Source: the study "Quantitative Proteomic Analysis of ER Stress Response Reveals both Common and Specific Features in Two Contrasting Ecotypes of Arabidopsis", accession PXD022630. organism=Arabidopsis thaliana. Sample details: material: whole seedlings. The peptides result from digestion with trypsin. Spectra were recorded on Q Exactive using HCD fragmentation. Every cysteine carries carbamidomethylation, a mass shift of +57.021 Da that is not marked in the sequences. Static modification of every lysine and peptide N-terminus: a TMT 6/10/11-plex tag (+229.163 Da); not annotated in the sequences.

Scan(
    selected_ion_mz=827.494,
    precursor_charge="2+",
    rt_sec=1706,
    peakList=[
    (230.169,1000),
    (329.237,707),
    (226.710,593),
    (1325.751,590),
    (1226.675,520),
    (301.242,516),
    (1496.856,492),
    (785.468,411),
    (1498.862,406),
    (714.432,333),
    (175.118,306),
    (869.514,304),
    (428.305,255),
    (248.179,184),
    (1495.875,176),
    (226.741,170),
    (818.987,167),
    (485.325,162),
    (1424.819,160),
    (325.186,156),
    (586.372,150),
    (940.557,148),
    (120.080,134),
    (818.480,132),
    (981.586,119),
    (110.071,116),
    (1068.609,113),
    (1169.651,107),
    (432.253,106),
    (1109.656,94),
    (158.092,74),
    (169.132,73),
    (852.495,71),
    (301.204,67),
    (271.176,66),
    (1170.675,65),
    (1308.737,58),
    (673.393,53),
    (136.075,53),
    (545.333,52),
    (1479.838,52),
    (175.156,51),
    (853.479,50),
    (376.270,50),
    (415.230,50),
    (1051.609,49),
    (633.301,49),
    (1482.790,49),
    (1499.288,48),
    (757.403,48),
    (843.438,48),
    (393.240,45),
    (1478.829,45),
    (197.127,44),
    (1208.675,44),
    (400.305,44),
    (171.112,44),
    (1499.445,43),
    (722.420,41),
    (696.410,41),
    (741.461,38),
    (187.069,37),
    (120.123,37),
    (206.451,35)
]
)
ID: VVGTQAPVQLGSLR
Assignment confidence: 0.99
Mods: only the fixed ones
Theoretical neutral mass: 1652.9776 Da
Matched intensity: 67%
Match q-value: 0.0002
Protein match: GDP-mannose 3,5-epimerase (At5g28840, Q93VR3)
Observed mass: 1652.973 Da
Order not shown by the fragments: P7-V8, G11-L13
Assignments:
y(1)-17: 158.092
PV-28 internal: 169.132
LG internal: 171.112
y(1): 175.118
PV internal: 197.127
intact tag: 230.169
y(2)-17: 271.176
a(1): 301.242
PVQ internal: 325.186
b(1): 329.237
a(2): 400.305
y(4)-17: 415.230
b(2): 428.305
y(4): 432.253
b(3): 485.325
y(5): 545.333
b(4): 586.372
y(6): 673.393
b(5): 714.432
b(6): 785.468
prec-18^2: 818.480
prec-18^2 M+1: 818.987
y(8)-17: 852.495
y(8): 869.514
y(9): 940.557
b(8): 981.586
y(10): 1068.609
b(9): 1109.656
y(11): 1169.651
y(12)-18: 1208.675
y(12): 1226.675
y(13): 1325.751